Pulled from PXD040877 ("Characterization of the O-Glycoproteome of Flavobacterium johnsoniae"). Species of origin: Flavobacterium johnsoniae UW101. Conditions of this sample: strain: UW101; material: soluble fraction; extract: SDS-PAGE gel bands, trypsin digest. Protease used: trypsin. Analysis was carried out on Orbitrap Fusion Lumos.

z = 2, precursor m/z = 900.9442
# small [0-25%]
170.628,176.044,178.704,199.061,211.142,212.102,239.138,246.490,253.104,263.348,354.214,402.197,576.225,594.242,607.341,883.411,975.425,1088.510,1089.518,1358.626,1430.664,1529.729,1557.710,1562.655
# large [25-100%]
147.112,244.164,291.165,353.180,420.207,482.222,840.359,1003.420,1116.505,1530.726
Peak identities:
147.112: y1
244.164: y2
354.214: y3-H2O
840.359: b6
975.425: a7
1003.420: b7
1088.510: a8
1089.518: a8 iso1
1116.505: b8
1358.626: b10
1529.729: a12
1530.726: a12 iso1
1557.710: b12
ID: QRDYYNYIIEAQPK
Certainty: probable
Next best: none
PTMs: none | Molecular formula: C82H121N21O25 | Calculated monoisotopic mass: 1799.8842 Da | Precursor error: -5.8 ppm | Matched intensity: 46% | Cleavages seen: 6 of 13 | Source protein: CoA-binding domain-containing protein (Fjoh_0363, A5FN25)